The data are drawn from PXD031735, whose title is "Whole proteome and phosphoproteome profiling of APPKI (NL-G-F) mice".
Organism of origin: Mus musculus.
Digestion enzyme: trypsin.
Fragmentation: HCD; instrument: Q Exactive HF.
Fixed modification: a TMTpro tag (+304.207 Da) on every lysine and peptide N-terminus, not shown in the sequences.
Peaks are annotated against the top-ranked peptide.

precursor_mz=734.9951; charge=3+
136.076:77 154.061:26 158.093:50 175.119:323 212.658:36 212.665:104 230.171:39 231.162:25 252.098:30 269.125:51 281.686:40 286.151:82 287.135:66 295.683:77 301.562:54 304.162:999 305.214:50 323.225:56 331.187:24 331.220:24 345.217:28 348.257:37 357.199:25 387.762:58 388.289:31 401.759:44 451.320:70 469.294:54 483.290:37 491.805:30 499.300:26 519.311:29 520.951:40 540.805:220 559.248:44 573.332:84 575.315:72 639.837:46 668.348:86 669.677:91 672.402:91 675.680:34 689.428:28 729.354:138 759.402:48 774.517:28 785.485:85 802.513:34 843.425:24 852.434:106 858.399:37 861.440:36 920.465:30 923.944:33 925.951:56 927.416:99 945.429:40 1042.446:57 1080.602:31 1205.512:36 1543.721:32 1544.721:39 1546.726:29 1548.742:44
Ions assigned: 136.076 = immonium Y; 158.093 = y1-NH3; 175.119 = y1; 231.162 = b1++; 286.151 = y2-H2O; 287.135 = y2-NH3; 295.683 = b2++; 304.162 = y2; 305.214 = whole tag; 345.217 = b3++; 401.759 = b4++; 483.290 = b5++; 540.805 = b6++; 559.248 = y5-H3PO4; 573.332 = b2-NH3; 575.315 = b7-H3PO4++; 639.837 = b8-H3PO4++; 668.348 = b9-H3PO4++; 672.402 = b3-NH3; 689.428 = b3; 729.354 = y7-H3PO4; 774.517 = a4; 785.485 = b4-NH3; 802.513 = b4; 858.399 = y8-H3PO4; 1080.602 = b6
Call: REVLYDS[+79.9663]EGLS[+79.9663]ADER, confident
Monoisotopic mass: 2201.9568 Da
Mass error: +3.0 ppm
Cleavages seen: 8 of 14
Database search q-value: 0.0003
Protein's organism: Mus musculus
Neutral mass: 2201.963 Da
Order taken from the database: S7-D13